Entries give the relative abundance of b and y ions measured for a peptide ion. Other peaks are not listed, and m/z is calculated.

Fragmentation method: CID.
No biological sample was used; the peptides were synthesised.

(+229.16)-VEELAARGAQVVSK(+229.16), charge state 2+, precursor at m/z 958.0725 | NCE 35
(329.239,11%) "b1"
(376.276,38%) "y1"
(458.281,27%) "b2"
(459.285,4%) "y7 2+"
(463.308,75%) "y2"
(537.335,5%) "y8 2+"
(562.376,44%) "y3"
(563.825,10%) "b9 2+"
(572.854,4%) "y9 2+"
(587.324,40%) "b3"
(608.372,6%) "y10 2+"
(627.854,15%) "b10 2+"
(661.445,26%) "y4"
(664.914,69%) "y11 2+"
(677.388,12%) "b11 2+"
(700.408,34%) "b4"
(726.922,14%) "b12 2+"
(729.435,100%) "y12 2+"
(770.438,22%) "b13 2+"
(771.445,50%) "b5"
(789.503,20%) "y5"
(793.957,10%) "y13 2+"
(842.482,27%) "b6"
(860.540,12%) "y6"
(917.562,90%) "y7"
(998.583,38%) "b7"
(1055.605,6%) "b8"
(1073.663,16%) "y8"
(1126.642,16%) "b9"
(1144.700,27%) "y9"
(1215.737,27%) "y10"
(1254.700,27%) "b10"
(1328.821,34%) "y11"
(1353.769,36%) "b11"
(1452.837,73%) "b12"
(1457.864,21%) "y12"
(1539.869,36%) "b13"
(1586.906,27%) "y13"

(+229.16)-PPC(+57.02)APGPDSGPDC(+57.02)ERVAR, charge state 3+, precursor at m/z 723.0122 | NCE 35
(246.156,1%) "y2"
(251.166,3%) "y4 2+"
(345.224,3%) "y3"
(395.703,27%) "y6 2+"
(501.326,4%) "y4"
(530.254,3%) "y9 2+"
(573.770,100%) "y10 2+"
(584.306,5%) "b3"
(630.368,1%) "y5"
(655.344,19%) "b4"
(679.810,2%) "y12 2+"
(708.320,3%) "y13 2+"
(756.847,8%) "y14 2+"
(790.399,4%) "y6"
(792.365,4%) "y15 2+"
(809.418,6%) "b6"
(872.380,2%) "y16 2+"
(905.426,1%) "y7"
(911.906,3%) "b15 2+"
(920.907,13%) "y17 2+"
(961.440,5%) "b16 2+"
(996.959,12%) "b17 2+"
(1021.497,40%) "b8"
(1108.529,2%) "b9"
(1146.532,4%) "y10"
(1165.551,1%) "b10"
(1377.631,7%) "b12"
(1666.704,1%) "b14"

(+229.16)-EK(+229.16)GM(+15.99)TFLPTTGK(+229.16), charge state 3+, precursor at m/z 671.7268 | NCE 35
(359.213,3%) "b1"
(366.726,12%) "y5 2+"
(376.276,3%) "y1"
(423.268,2%) "y6 2+"
(433.297,11%) "y2"
(460.767,3%) "b4 2+"
(511.291,6%) "b5 2+"
(534.345,13%) "y3"
(584.825,43%) "b6 2+"
(635.393,11%) "y4"
(641.367,100%) "b7 2+"
(689.894,2%) "b8 2+"
(732.445,100%) "y5"
(740.418,5%) "b9 2+"
(790.942,3%) "b10 2+"
(819.452,1%) "b11 2+"
(827.984,2%) "y11 2+"
(845.529,8%) "y6"
(920.528,2%) "b4"
(992.598,3%) "y7"
(1168.644,2%) "b6"
(1281.728,7%) "b7"

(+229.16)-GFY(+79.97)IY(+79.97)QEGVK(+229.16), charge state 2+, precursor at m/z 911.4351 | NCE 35
(287.192,10%) "b1"
(376.276,100%) "y1"
(434.260,34%) "b2"
(475.344,18%) "y2"
(532.366,90%) "y3"
(573.294,1%) "y7 2+"
(661.408,33%) "y4"
(677.290,36%) "b3"
(694.809,4%) "y8 2+"
(768.343,1%) "y9 2+"
(789.467,23%) "y5"
(790.374,40%) "b4"
(1032.496,25%) "y6"
(1033.403,37%) "b5"
(1145.581,30%) "y7"
(1161.462,28%) "b6"
(1290.505,71%) "b7"
(1347.526,13%) "b8"
(1388.610,26%) "y8"
(1446.594,64%) "b9"
(1535.679,8%) "y9"

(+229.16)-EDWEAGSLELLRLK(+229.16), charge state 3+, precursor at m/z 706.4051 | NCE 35
(359.213,8%) "b1"
(376.276,18%) "y1"
(436.318,23%) "y5 2+"
(474.240,44%) "b2"
(489.360,21%) "y2"
(500.839,2%) "y6 2+"
(557.381,3%) "y7 2+"
(600.898,2%) "y8 2+"
(629.408,10%) "y9 2+"
(645.461,3%) "y3"
(660.319,6%) "b3"
(664.927,48%) "y10 2+"
(729.448,12%) "y11 2+"
(758.545,3%) "y4"
(789.362,20%) "b4"
(814.928,22%) "b12 2+"
(822.488,100%) "y12 2+"
(860.399,7%) "b5"
(871.629,15%) "y5"
(880.001,33%) "y13 2+"
(917.420,6%) "b6"
(1000.672,4%) "y6"
(1004.452,10%) "b7"
(1113.756,2%) "y7"
(1117.536,2%) "b8"
(1200.788,1%) "y8"
(1246.579,11%) "b9"
(1257.809,2%) "y9"
(1328.846,2%) "y10"
(1359.663,3%) "b10"
(1472.747,2%) "b11"

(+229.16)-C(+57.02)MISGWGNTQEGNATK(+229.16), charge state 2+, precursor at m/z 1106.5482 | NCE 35
(376.276,45%) "y1"
(390.201,41%) "b1"
(477.323,30%) "y2"
(521.241,53%) "b2"
(539.291,1%) "y8 2+"
(548.361,23%) "y3"
(624.823,1%) "y10 2+"
(634.325,76%) "b3"
(662.403,13%) "y4"
(717.862,6%) "y11 2+"
(719.425,83%) "y5"
(721.357,60%) "b4"
(746.373,5%) "y12 2+"
(778.379,53%) "b5"
(789.889,4%) "y13 2+"
(846.431,1%) "y14 2+"
(848.468,45%) "y6"
(911.951,2%) "y15 2+"
(964.458,67%) "b6"
(976.526,50%) "y7"
(1021.480,35%) "b7"
(1077.574,46%) "y8"
(1135.523,31%) "b8"
(1191.617,22%) "y9"
(1236.570,49%) "b9"
(1248.638,100%) "y10"
(1364.629,19%) "b10"
(1434.718,28%) "y11"
(1491.739,49%) "y12"
(1493.672,58%) "b11"
(1550.693,8%) "b12"
(1578.771,76%) "y13"
(1664.736,9%) "b13"
(1691.855,17%) "y14"
(1735.773,10%) "b14"
(1822.896,10%) "y15"
(1836.821,21%) "b15"